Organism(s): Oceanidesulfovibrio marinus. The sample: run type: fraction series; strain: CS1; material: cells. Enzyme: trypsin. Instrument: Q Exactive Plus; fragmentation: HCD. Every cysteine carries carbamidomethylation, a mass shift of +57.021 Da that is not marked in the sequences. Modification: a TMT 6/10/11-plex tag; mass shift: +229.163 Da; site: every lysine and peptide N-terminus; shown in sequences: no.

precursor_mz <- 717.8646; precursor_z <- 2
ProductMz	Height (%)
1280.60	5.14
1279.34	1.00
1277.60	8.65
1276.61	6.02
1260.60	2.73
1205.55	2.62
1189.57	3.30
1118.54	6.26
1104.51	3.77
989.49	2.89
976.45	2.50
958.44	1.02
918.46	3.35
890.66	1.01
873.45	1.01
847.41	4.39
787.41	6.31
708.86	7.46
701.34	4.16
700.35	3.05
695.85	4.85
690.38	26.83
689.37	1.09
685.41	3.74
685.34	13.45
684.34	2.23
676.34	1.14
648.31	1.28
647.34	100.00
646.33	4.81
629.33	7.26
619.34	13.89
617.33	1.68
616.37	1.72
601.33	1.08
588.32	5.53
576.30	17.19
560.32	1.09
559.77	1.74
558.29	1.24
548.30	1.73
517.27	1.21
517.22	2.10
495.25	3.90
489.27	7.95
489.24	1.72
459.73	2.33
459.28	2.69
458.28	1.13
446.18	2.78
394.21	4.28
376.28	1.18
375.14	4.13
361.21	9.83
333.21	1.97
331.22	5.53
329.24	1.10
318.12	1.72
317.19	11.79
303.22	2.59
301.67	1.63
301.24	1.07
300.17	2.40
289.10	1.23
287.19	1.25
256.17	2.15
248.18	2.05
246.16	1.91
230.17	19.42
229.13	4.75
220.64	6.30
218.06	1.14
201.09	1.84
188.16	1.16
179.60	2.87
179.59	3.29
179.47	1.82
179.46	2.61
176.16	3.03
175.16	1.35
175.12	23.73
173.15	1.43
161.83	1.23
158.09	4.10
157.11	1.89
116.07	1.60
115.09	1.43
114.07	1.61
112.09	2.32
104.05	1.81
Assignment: TQEQAMAEAAR
Est. probability: 99%
Runners-up: none in contention
Modifications: only the fixed ones
Calculated mass: 1433.7136 Da
Error: +0.8 ppm
Bond coverage: 9 of 10
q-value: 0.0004
Cleavage: one end was not made by the enzyme
Order not shown by the fragments: Q4-A5
Interpreted peaks: imm M at 104.05, imm R-NH3 at 112.09, y1-H2O at 157.11, y1-NH3 at 158.09, y1 at 175.12, y2-NH3 at 229.13, tag ion at 230.17, y2 at 246.16, y3-NH3 at 300.17, a1 at 303.22, y3 at 317.19, b1 at 331.22, b2 at 459.28, y5 at 517.27, a3 at 560.32, b3 at 588.32, y6 at 648.31, y7-H2O at 701.34, p-H2O^2 at 708.86, b5 at 787.41, y8 at 847.41, b6 at 918.46, y9-H2O at 958.44, y9 at 976.45, b7 at 989.49, y10 at 1104.51, b8 at 1118.54, b9 at 1189.57, b10 at 1260.60